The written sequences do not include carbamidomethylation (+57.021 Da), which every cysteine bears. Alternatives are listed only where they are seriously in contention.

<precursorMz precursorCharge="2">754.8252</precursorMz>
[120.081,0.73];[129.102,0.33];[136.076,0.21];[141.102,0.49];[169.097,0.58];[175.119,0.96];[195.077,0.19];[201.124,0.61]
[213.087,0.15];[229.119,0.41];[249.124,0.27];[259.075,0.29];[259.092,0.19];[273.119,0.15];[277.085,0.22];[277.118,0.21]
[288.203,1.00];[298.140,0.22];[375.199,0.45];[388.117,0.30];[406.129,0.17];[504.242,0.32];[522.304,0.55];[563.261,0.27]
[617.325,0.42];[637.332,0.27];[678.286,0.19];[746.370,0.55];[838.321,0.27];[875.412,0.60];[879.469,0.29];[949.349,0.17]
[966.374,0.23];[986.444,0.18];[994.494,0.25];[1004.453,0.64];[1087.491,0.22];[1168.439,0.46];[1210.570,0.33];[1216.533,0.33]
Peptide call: VEEM[Oxidation]EEELEAER
Reliability: 99%
Elemental formula: C60H97N15O28S | Theoretical neutral mass: 1507.6348 Da | Mass error: +0.7 ppm | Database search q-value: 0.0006 | Neutral mass: 1507.636 Da | Residues whose order the peaks leave open: V1-E2, E3-M4, A10-E11
Fragment assignments: 175.119 y1, 201.124 a2, 229.119 b2, 375.199 y3, 388.117 internal EEM[Oxidation]-18, 406.129 internal EEM[Oxidation], 504.242 y4, 617.325 y5, 746.370 y6, 875.412 y7, 986.444 y8-18, 1004.453 y8, 1087.491 y9-64, 1216.533 y10-64

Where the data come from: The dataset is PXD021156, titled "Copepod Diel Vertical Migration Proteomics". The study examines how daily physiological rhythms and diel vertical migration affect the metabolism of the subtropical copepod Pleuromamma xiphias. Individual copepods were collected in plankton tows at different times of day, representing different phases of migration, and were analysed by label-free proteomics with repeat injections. Single copepods were homogenised and sonicated in SDS buffer, reduced and alkylated, then digested with trypsin on S-trap columns. Label-free LC-MS/MS used in-house C18 columns, a 120 min gradient and a Q Exactive Plus, with triplicate injections. The sample: organism: Pleuromamma xiphias; material: whole body (single copepod); setting: open ocean, subtropical Atlantic, plankton tow. Proteins were subjected to digestion with trypsin. Fragmentation was done with HCD.